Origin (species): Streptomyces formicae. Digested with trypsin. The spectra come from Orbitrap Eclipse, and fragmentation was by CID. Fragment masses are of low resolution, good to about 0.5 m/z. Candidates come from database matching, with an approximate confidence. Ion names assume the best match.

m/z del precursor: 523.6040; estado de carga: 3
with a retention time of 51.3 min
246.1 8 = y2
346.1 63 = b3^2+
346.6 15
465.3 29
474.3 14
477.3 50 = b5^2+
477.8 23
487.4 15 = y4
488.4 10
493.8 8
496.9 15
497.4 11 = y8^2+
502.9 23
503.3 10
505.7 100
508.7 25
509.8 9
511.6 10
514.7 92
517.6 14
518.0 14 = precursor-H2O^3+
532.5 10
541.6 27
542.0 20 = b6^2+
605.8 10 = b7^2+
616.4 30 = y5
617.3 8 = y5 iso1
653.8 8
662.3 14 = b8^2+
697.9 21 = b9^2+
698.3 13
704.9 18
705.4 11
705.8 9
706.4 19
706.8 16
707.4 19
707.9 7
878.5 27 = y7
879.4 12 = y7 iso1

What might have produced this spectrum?
(+304.21)-RDDFDEQLAR 99%

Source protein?
Geranylgeranyl diphosphate reductase (KY5_4703, A0A291QDE6), residues 108 to 117 (not unique: other genes encoding it, 1).

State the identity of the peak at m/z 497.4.
m/z 497.4 = y8^2+; the last 8 residues (DFDEQLAR), charge 2+.

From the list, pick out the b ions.
b3, b5, b6, b7, b8 and b9.